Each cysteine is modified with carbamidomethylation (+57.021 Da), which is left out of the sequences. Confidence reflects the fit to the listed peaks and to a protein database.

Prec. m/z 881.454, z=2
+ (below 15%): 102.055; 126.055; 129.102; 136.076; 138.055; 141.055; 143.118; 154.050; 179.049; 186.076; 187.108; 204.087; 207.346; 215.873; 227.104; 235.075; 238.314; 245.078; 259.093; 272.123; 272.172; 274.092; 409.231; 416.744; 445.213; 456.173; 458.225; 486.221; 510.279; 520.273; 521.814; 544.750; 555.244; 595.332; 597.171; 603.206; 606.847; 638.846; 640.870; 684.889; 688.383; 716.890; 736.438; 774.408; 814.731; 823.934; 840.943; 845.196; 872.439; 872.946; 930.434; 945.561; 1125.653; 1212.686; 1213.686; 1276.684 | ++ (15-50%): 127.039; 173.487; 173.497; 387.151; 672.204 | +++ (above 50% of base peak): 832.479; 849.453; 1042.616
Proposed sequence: DVDGVSM[+15.9949]PIPPKTHPR, probability 0.99
Modifications: oxidation on M7; Elemental formula: C76H124N22O24S; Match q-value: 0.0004; Stretches of unproven order: P10-K12, P15-R16
Matched peaks:
187.108 a2
235.075 int SM[+15.9949]
272.123 int VDG
272.172 y2
387.151 b4
409.231 y3
445.213 int SM[+15.9949]PI
458.225 a5
486.221 b5
510.279 y4
521.814 y9++
555.244 b6-H2O
595.332 y10++
606.847 y11-CH4SO++
638.846 y11++
684.889 y13-CH4SO++
688.383 y12++
716.890 y13++
774.408 y14++
823.934 y15++
832.479 y7
849.453 precursor-CH4SO++
872.439 precursor-H2O++
872.946 precursor-NH3++
930.434 b9
945.561 y8
1042.616 y9
1125.653 y10-CH4SO
1212.686 y11-CH4SO
1213.686 y11-CH4SO M+1
1276.684 y11

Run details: The protein sample was treated with trypsin for digestion. Instrument: Orbitrap Fusion, HCD.